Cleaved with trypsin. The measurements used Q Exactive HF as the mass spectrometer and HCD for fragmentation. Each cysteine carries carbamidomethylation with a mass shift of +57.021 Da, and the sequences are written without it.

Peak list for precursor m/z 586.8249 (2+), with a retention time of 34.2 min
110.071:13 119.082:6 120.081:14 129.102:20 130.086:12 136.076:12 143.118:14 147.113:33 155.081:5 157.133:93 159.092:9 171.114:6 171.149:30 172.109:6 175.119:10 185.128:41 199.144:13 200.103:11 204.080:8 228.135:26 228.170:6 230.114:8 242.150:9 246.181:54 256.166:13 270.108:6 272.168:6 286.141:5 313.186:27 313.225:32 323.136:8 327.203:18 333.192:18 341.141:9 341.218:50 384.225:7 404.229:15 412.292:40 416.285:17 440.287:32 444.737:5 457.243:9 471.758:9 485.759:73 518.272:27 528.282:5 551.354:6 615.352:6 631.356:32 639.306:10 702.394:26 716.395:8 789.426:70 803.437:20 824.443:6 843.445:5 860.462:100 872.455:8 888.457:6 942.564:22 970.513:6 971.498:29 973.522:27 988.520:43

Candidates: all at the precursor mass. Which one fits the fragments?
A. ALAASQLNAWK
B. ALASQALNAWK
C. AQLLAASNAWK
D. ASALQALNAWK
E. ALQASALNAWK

ALQASALNAWK (E).

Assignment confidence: almost certain, 99%
Matched peaks: 860.462 -> y8, 157.133 -> a2, 485.759 -> y9-H2O++, 789.426 -> y7, 988.520 -> y9, 185.128 -> b2, 147.113 -> y1, 631.356 -> y5, 971.498 -> y9-NH3, 313.186 -> b3, 518.272 -> y4, 702.394 -> y6, 228.135 -> internal LN, 129.102 -> y1-H2O, 333.192 -> y2, 404.229 -> y3, 130.086 -> y1-NH3, 200.103 -> internal QA, 159.092 -> W immonium, 242.150 -> internal LQ, 230.114 -> internal ASA, 384.225 -> b4, 172.109 -> internal QA-CO, 970.513 -> y9-H2O